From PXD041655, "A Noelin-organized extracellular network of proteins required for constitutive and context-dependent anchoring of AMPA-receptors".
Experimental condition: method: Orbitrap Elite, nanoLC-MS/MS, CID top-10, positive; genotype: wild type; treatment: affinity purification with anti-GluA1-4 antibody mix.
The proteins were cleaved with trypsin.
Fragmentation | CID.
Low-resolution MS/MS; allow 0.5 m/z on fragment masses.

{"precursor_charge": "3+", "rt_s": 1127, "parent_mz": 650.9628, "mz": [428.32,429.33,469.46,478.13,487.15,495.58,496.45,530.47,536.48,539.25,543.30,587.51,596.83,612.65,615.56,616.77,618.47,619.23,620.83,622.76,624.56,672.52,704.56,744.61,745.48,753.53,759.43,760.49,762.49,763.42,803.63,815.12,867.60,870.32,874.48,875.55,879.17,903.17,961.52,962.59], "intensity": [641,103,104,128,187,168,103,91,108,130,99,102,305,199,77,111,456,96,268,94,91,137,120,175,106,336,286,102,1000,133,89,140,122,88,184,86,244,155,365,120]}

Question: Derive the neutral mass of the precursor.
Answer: Taking the proton mass 1.00728 off the m/z and then multiplying by 3 gives 1949.867 Da.

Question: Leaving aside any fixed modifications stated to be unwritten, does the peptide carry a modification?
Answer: No reportable modification.

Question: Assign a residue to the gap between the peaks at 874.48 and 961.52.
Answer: The gap comes to 87.04. The residue that fits is serine (S), residue mass 87.03.

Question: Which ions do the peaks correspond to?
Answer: 428.32: y4 | 429.33: y4 isotope | 530.47: b10-H2O++ | 539.25: b10++ | 543.30: y5 | 596.83: b11++ | 615.56: y12-H2O++ | 624.56: y12++ | 672.52: y6 | 753.53: b14-H2O++ | 759.43: y7 | 760.49: y7 isotope | 762.49: b14++ | 815.12: y15++ | 867.60: b16++ | 874.48: y8 | 875.55: y8 isotope | 879.17: y16++ | 903.17: b17++ | 961.52: y9 | 962.59: y9 isotope

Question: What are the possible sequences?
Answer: GHKHEDGTQSDSEDPLAK
Match confidence: secure, 99%
Also possible: -

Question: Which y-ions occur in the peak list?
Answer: y4, y5, y6, y7, y8, y9, y12, y15 and y16.